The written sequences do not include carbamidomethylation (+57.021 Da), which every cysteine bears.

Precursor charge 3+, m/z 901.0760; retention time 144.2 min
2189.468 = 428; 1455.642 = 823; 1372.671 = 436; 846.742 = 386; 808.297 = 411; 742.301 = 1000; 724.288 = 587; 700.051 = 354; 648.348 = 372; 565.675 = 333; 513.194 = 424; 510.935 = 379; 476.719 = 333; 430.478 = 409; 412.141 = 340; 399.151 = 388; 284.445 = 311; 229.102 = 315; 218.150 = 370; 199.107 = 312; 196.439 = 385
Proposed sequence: QTPADDNPIFFPTDSEYDWLMAK
Est. probability: 60%
Also possible: something else, 40%
Measured neutral mass: 2700.206 Da
Matched peaks:
2189.468 = 428 (?); 1455.642 = 823 (y12); 1372.671 = 436 (?); 846.742 = 386 (?); 808.297 = 411 (?); 742.301 = 1000 (b7); 724.288 = 587 (b7-H2O); 700.051 = 354 (?); 648.348 = 372 (y5); 565.675 = 333 (?); 513.194 = 424 (int PADDN); 510.935 = 379 (?); 476.719 = 333 (?); 430.478 = 409 (?); 412.141 = 340 (?); 399.151 = 388 (int PADD); 284.445 = 311 (?); 229.102 = 315 (?); 218.150 = 370 (y2); 199.107 = 312 (?); 196.439 = 385 (?)

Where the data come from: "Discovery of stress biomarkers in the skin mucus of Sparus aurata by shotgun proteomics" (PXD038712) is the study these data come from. Source organism: Sparus aurata. Protease: trypsin. Spectra from Q Exactive.